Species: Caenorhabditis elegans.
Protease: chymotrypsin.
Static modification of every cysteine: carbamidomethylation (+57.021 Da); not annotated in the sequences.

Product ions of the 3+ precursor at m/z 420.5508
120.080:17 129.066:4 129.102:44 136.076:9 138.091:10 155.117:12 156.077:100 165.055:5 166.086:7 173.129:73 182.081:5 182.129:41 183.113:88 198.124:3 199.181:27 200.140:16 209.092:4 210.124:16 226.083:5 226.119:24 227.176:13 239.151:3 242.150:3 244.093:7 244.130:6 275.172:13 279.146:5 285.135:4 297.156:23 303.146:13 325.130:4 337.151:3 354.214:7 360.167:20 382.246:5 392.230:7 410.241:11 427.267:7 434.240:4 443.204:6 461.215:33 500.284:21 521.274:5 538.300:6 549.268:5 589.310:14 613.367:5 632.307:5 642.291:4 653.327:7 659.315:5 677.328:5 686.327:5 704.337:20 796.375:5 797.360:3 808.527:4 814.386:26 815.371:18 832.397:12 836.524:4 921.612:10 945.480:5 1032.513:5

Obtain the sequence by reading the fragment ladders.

The precursor is at m/z 420.5508, its charge is 3+, and its neutral mass is 1258.631 Da.

y series, read from the C-terminus, beginning at water plus a proton (19.018):
y1 156.077: +137.059 = H
y2 303.146: +147.069 = F
y3 360.167: +57.021 = G
y4 461.215: +101.048 = T
y5 589.310: +128.095 = K
y6 704.337: +115.027 = D
y7 832.397: +128.060 = Q
y8 945.480: +113.083 = L/I
y9 1032.513: +87.033 = S
The last y ion falls 227.12 short of MH+, which corresponds to a mass that would fit A + R, or L/I + N, or Q + V

Together the steps give {227.12}SLQDKTGFH, with each open stretch written as its mass. Leu and Ile weigh the same, so both are written L.

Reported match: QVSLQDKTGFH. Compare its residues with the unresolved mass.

Gap 227.12 -> QV (227.127)
Peptide mass: 1258.631 Da (calculated).

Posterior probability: 99%
Peak labels: 156.077 [y1] | 461.215 [y4] | 814.386 [y7-H2O] | 297.156 [b3-H2O] | 360.167 [y3] | 704.337 [y6] | 815.371 [y7-NH3] | 120.080 [F immonium] | 210.124 [b2-H2O] | 200.140 [a2] | 589.310 [y5] | 303.146 [y2] | 832.397 [y7] | 410.241 [b4-H2O] | 653.327 [b6-H2O] | 244.093 [internal QD] | 443.204 [y4-H2O] | 244.130 [internal DK] | 538.300 [b5-H2O] | 1032.513 [y9] | 686.327 [y6-H2O] | 945.480 [y8] | 285.135 [y2-H2O] | 434.240 [internal KTGF] | 242.150 [internal LQ]